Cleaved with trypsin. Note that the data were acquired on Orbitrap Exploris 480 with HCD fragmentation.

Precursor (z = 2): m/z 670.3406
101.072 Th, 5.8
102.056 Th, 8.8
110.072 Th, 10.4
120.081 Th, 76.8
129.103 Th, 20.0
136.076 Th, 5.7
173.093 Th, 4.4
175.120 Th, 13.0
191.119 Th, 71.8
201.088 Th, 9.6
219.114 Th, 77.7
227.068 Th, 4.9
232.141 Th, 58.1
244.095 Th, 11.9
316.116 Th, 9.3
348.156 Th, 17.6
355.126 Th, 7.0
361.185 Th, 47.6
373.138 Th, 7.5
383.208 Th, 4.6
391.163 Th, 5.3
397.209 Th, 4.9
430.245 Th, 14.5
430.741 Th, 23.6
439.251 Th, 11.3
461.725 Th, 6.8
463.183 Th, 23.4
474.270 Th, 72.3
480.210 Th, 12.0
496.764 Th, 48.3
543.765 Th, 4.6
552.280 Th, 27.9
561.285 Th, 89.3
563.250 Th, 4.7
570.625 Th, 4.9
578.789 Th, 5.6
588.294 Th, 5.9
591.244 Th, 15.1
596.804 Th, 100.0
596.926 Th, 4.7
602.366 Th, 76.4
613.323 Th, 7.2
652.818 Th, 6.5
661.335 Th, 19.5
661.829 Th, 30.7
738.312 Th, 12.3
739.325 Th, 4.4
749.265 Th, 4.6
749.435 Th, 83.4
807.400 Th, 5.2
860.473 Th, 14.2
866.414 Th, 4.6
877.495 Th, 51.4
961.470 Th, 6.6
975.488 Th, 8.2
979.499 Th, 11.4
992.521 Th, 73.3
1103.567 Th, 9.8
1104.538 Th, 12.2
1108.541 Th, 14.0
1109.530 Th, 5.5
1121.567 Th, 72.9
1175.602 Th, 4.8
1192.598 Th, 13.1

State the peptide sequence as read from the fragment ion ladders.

Precursor: m/z 670.3406; charge: 2+; neutral mass: 1338.667 Da.

From a start of water plus a proton (19.018), the y ions read from the C-terminal end:
y1 175.120: +156.102 = R
y2 232.141: +57.021 = G
y3 361.185: +129.044 = E
y4 474.270: +113.085 = L/I
y5 602.366: +128.096 = K
y6 749.435: +147.069 = F
y7 877.495: +128.060 = Q
y8 992.521: +115.026 = D
y9 1121.567: +129.046 = E
y10 1192.598: +71.031 = A
The whole peptide (MH+) lies 147.08 above the last y ion, matching F

Stepping through the b ions from the N-terminus, beginning from a proton (1.007):
b2 219.114: +218.107 = tentatively A + F, order unknown
b3 348.156: +129.042 = E
b4 463.183: +115.027 = D
b5 591.244: +128.061 = Q
b6 738.312: +147.068 = F
b7 866.414: +128.102 = K
b8 979.499: +113.085 = L/I
b9 1108.541: +129.042 = E
Subtracting water and the last b ion from MH+: 213.12 = tentatively G + R, or N + V, order unknown

The matched peptide reads FAEDQFKIEGR and has a calculated mass of 1338.657 Da. Note that the steps do not separate L from I.

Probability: 99%
Assignments:
- 101.07: imm(Q)
- 102.06: imm(E)
- 120.08: imm(F)
- 173.09: int AE-CO
- 175.12: y1
- 191.12: a2
- 201.09: int AE
- 219.11: b2
- 232.14: y2
- 244.10: int DQ
- 316.12: int AED
- 348.16: b3
- 355.13: int EDQ-H2O
- 361.19: y3
- 373.14: int EDQ
- 391.16: int DQF
- 430.25: y7-H2O²⁺
- 430.74: y7-NH3²⁺
- 439.25: y7²⁺
- 463.18: b4
- 474.27: y4
- 496.76: y8²⁺
- 552.28: y9-H2O²⁺
- 561.29: y9²⁺
- 563.25: a5
- 588.29: y10-NH3²⁺
- 591.24: b5
- 596.80: y10²⁺
- 602.37: y5
- 661.34: prec-H2O²⁺
- 661.83: prec-NH3²⁺
- 738.31: b6
- 749.44: y6
- 860.47: y7-NH3
- 866.41: b7
- 877.50: y7
- 975.49: y8-NH3
- 979.50: b8
- 992.52: y8
- 1104.54: y9-NH3
- 1108.54: b9
- 1121.57: y9
- 1192.60: y10